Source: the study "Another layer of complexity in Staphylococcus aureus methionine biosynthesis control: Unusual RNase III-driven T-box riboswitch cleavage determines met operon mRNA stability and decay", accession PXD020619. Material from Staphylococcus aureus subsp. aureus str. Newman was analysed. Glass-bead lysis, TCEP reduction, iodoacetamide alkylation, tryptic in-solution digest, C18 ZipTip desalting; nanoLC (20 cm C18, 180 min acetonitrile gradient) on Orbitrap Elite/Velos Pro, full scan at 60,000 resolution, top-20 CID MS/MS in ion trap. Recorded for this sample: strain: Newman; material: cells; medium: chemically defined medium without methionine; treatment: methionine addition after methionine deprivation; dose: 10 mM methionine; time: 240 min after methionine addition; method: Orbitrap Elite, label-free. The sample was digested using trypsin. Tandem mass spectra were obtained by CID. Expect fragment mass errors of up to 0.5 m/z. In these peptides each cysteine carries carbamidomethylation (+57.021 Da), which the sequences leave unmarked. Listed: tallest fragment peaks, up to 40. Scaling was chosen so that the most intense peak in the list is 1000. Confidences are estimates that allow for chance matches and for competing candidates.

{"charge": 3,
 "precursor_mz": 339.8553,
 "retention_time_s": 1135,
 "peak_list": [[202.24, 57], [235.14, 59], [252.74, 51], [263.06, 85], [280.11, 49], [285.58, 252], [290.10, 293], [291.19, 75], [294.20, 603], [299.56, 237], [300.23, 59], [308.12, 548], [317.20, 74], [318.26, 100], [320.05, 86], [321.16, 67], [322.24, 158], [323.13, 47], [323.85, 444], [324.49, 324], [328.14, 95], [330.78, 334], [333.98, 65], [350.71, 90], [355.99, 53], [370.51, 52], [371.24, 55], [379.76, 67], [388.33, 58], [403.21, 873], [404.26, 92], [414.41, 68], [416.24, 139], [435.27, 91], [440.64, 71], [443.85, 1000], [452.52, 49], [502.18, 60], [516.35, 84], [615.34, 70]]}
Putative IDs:
1. MKNQLIDR (0.99)
Chemical formula: C42H76N14O13S
Calculated mass: 1016.5437 Da
Explained intensity: 43%
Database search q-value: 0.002
From protein: Peptidase T (pepT, A6QF52)
Protein positions: 1-8
Organism: Staphylococcus aureus
Measured neutral mass: 1016.544 Da
Residues whose order the peaks leave open: N3-Q4, D7-R8
Fragment ions: 290.10 y2, 403.21 y3, 516.35 y4, 379.76 y6(2+), 443.85 y7(2+), 502.18 b4, 615.34 b5, 308.12 b5(2+), 404.26 y3 iso1